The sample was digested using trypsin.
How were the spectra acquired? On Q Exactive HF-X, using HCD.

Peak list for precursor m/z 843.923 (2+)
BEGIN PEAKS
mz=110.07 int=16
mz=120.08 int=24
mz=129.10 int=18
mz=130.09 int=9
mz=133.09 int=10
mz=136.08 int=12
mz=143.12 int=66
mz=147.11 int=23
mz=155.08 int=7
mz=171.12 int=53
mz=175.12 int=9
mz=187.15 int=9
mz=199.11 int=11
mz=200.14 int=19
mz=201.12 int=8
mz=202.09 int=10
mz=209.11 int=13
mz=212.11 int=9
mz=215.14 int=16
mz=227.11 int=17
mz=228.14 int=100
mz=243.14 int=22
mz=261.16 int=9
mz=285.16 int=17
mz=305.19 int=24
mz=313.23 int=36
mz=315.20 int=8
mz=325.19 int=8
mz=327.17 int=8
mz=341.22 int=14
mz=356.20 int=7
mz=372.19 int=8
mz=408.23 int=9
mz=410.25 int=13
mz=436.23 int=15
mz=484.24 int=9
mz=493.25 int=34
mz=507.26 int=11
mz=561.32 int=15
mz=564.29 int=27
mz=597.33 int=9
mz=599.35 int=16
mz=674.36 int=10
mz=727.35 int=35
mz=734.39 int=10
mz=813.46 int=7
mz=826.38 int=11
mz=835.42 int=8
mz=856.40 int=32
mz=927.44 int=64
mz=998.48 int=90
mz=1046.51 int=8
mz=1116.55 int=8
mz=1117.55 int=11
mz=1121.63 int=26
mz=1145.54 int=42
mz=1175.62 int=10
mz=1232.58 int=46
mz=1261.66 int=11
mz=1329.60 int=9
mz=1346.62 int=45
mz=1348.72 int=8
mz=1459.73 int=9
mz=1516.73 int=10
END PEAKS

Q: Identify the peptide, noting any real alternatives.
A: AVGLNSFAAEYAGMSAK
P(correct): 99%

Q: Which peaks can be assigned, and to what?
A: 120.08 [imm. F]; 129.10 [y1-H2O]; 130.09 [y1-NH3]; 136.08 [imm. Y]; 143.12 [a2]; 147.11 [y1]; 171.12 [b2]; 200.14 [a3]; 201.12 [y2-NH3]; 202.09 [internal-NS]; 228.14 [b3]; 285.16 [internal-GLN]; 305.19 [y3]; 313.23 [a4]; 341.22 [b4]; 372.19 [internal-GLNS]; 436.23 [y4]; 493.25 [y5]; 564.29 [y6]; 727.35 [y7]; 856.40 [y8]; 927.44 [y9]; 998.48 [y10]; 1145.54 [y11]; 1232.58 [y12]; 1329.60 [y13-NH3]; 1346.62 [y13]; 1516.73 [y15]